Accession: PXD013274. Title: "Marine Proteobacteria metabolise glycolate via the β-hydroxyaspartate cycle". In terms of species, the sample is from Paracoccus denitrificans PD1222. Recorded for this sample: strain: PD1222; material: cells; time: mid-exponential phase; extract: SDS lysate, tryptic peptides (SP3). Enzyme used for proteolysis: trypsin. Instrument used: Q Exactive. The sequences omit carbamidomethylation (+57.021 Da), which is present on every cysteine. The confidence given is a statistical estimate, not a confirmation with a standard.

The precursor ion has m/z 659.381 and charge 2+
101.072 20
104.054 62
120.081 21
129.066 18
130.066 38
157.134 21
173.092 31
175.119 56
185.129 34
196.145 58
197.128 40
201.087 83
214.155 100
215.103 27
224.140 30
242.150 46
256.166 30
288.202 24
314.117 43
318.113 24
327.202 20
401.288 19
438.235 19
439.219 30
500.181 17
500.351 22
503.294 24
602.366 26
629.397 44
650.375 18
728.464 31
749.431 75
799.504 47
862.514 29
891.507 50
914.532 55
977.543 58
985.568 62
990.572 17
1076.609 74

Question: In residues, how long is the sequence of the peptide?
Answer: The peptide is 11 residues long.

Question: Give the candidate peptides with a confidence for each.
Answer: QIVDIFVQSLR (prob. 0.99)

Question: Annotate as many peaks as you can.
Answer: 101.072 (a1) | 120.081 (F immonium) | 175.119 (y1) | 214.155 (a2) | 215.103 (internal VD) | 224.140 (b2-H2O) | 242.150 (b2) | 288.202 (y2) | 438.235 (b4-H2O) | 439.219 (b4-NH3) | 503.294 (y4) | 602.366 (y5) | 650.375 (prec-H2O++) | 749.431 (y6) | 862.514 (y7) | 977.543 (y8) | 1076.609 (y9)
Further peaks fit a co-eluting peptide: EAMADAVEVLLR (2+, m/z 658.85): 201.087 (b2) | 401.288 (y3) | 629.397 (y5) | 728.464 (y6) | 799.504 (y7) | 914.532 (y8) | 985.568 (y9)